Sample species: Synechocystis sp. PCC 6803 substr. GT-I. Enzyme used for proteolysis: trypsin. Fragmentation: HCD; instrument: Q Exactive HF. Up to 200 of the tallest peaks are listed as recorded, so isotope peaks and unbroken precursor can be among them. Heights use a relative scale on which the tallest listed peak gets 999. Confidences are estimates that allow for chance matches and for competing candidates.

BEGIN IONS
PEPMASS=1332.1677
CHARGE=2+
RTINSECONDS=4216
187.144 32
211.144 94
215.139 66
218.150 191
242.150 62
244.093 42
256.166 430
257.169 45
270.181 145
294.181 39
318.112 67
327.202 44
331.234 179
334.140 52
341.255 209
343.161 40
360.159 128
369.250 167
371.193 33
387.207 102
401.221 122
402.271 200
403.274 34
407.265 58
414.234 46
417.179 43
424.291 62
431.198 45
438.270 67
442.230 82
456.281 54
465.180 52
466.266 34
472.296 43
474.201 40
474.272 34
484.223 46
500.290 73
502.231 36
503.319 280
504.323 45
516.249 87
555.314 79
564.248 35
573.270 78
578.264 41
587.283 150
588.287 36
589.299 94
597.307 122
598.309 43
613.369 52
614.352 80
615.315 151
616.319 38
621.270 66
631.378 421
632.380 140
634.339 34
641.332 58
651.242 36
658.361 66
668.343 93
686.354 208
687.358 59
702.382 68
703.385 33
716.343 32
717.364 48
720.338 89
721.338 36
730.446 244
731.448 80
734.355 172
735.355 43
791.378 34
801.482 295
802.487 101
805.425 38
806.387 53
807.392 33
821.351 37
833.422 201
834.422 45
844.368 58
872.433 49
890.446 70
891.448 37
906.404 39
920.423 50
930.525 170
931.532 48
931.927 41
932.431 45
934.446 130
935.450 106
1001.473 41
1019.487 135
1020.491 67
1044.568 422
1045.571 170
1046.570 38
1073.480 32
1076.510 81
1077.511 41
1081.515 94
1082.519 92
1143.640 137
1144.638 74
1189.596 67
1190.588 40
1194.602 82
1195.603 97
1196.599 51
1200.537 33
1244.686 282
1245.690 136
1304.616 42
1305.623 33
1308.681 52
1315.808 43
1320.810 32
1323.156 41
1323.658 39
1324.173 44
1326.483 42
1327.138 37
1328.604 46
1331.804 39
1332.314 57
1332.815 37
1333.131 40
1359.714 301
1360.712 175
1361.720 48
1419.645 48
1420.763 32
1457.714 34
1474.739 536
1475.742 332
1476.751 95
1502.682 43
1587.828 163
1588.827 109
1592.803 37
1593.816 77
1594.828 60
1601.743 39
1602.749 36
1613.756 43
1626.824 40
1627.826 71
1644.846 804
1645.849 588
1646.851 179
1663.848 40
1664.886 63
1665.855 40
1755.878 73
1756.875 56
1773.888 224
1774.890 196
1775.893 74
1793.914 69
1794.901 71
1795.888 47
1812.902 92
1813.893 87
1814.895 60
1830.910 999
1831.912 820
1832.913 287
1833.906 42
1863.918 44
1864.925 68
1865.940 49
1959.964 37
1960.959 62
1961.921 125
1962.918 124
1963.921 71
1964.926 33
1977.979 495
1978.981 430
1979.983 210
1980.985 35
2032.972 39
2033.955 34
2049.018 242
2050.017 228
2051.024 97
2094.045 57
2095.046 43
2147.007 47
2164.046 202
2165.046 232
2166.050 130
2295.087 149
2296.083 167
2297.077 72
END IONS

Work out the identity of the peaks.
y2 +AK (218.150) | y3 +I (331.234) | y4 +A (402.271) | y5 +T (503.319) | y6 +Q (631.378) | y7 +V (730.446) | y8 +A (801.482) | y9 +E (930.525) | y10 +N (1044.568) | y11 +V (1143.640) | y12 +T (1244.686) | y13 +D (1359.714) | y14 +D (1474.739) | y15 +L (1587.828) | y16 +G (1644.846) | y17 +E (1773.888) | y18 +G (1830.910) | y19 +F (1977.979) | y20 +A (2049.018) | y21 +D (2164.046) | y22 +M (2295.087) | b3 +VGV (256.166) | b4 +I (369.250) | b5 +M (500.290) | b6 +D (615.315) | b7 +A (686.354) | b8 +F (833.422) | b9 +G (890.446) | b10 +E (1019.487) | b11 +G (1076.510) | b12 +L (1189.596) | b13 +D (1304.616) | b14 +D (1419.645) | y6-H2O (613.369) | y6-NH3 (614.352) | y14-NH3 (1457.714) | y16-H2O (1626.824) | y16-NH3 (1627.826) | y17-H2O (1755.878) | y18-H2O (1812.902) | y19-H2O (1959.964) | y19-NH3 (1960.959) | y21-NH3 (2147.007) | b6-H2O (597.307) | b7-H2O (668.343) | b9-H2O (872.433) | b10-H2O (1001.473) | b15-H2O (1502.682) | b16-H2O (1601.743) | a4 (341.255) | a5 (472.296) | a7 (658.361) | a8 (805.425) | prec-H2O^2 (1323.156) | internal NE (244.093) | internal GVI (270.181) | internal MDA (318.112) | internal DAF (334.140) | internal VNE (343.161) | internal IMD (360.159) | internal GVIM (401.221) | internal QTAI (414.234) | internal IMDA (431.198) | internal MDAF (465.180) | b3 13C (257.169) | y4 13C (403.274) | y5 13C (504.323) | b6-H2O 13C (598.309) | b6 13C (616.319) | y6 13C (632.380) | b7 13C (687.358) | y7 13C (731.448) | y8 13C (802.487) | b8 13C (834.422) | b9 13C (891.448) | y9 13C (931.532) | b10 13C (1020.491) | y10 13C (1045.571) | y10 13C2 (1046.570) | b11 13C (1077.511) | y11 13C (1144.638) | y12 13C (1245.690) | b13 13C (1305.623) | prec-H2O^2 13C (1323.658) | y13 13C (1360.712) | y13 13C2 (1361.720) | y14 13C (1475.742) | y14 13C2 (1476.751) | y15 13C (1588.827) | b16-H2O 13C (1602.749) | y16 13C (1645.849) | y16 13C2 (1646.851) | y17-H2O 13C (1756.875) | y17 13C (1774.890) | y17 13C2 (1775.893) | y18-H2O 13C (1813.893) | y18-H2O 13C2 (1814.895) | y18 13C (1831.912) | y18 13C2 (1832.913) | y18 13C3 (1833.906) | y19 13C (1978.981) | y19 13C2 (1979.983) | y19 13C3 (1980.985) | y20 13C (2050.017) | y20 13C2 (2051.024) | y21 13C (2165.046) | y21 13C2 (2166.050) | y22 13C (2296.083) | y22 13C2 (2297.077)

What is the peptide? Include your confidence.
VGVIMDAFGEGLDDTVNEAVQTAIAK
Estimated confidence: high
Looks chimeric with: TLLQLTQAEAGDLLLFGAGDTATVDK/2 at m/z 1331.20, with b2 (215.139) | b4 (456.281) | y6 (634.339) | y8 (806.387) | y10 (934.446) | y11 (1081.515) | y12 (1194.602) | y14 (1420.763) | y17 (1663.848)